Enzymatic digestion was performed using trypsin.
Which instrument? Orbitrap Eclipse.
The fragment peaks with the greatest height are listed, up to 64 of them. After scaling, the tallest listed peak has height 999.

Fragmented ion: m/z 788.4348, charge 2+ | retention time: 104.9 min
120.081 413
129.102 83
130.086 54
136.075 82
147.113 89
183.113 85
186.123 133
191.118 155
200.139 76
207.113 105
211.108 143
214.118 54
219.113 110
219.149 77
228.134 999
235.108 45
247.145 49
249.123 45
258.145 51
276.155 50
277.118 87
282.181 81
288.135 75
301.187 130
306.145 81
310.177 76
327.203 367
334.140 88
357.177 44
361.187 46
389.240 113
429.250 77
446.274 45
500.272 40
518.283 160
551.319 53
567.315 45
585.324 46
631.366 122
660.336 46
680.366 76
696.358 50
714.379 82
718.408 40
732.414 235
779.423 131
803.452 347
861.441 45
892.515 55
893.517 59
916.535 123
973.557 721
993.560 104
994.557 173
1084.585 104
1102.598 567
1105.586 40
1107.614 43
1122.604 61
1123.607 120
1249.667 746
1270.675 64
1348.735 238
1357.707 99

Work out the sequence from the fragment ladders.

The precursor sits at m/z 788.4348 with charge 2+, so the neutral mass is 1574.855 Da.

y ions in order from the C-terminus, measured from water plus a proton (19.018):
y1 147.113: +128.095 = K
y2 276.155: +129.042 = E
y3 389.240: +113.085 = L/I
y4 518.283: +129.043 = E
y5 631.366: +113.083 = L/I
y6 732.414: +101.048 = T
y7 803.452: +71.038 = A
y8 916.535: +113.083 = L/I
y9 973.557: +57.022 = G
y10 1102.598: +129.041 = E
y11 1249.667: +147.069 = F
y12 1348.735: +99.068 = V
Gap from the last y ion to MH+: 227.13 = possibly A + R, or L/I + N, or Q + V

b ions read from the N-terminal end; the starting point is a proton (1.007):
b2 228.134: +227.127 = possibly A + R, or L/I + N, or Q + V
b3 327.203: +99.069 = V
b? 660.336: +333.133 = possibly F + W, or M(+15.99) + W

Together the steps give (227.127 Da)VFEGLATLELEK, with each open stretch written as its mass. Mass does not tell L from I, so L stands for either.

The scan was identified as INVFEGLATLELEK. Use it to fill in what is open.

The gap of 227.127 is IN, calculated 227.127.
Peptide mass: 1574.856 Da (calculated).

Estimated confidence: near certain, 99%
Explained peaks: b2 = 228.134; y11 = 1249.667; y9 = 973.557; y10 = 1102.598; imm F = 120.081; b3 = 327.203; y7 = 803.452; y12 = 1348.735; y6 = 732.414; y4 = 518.283; b2-NH3 = 211.108; int(NV-CO) = 186.123; parent-H2O++ = 779.423; y8 = 916.535; y5 = 631.366; y3 = 389.240; y10-H2O = 1084.585; y1 = 147.113; int(FEG) = 334.140; int(FE) = 277.118; y1-H2O = 129.102; int(VF-CO) = 219.149; a2 = 200.139; b3-NH3 = 310.177; int(NV) = 214.118; y1-NH3 = 130.086; y2-H2O = 258.145; y2 = 276.155; int(VF) = 247.145; b6 = 660.336; int(NVF) = 361.187; int(FE-CO) = 249.123; y4-H2O = 500.272
Probably mixed in: FASFETIVEQIYK/2 at m/z 787.91, with b2 = 219.113; b3 = 306.145; y4 = 551.319; y5 = 680.366; y7 = 892.515; y8 = 993.560; y9 = 1122.604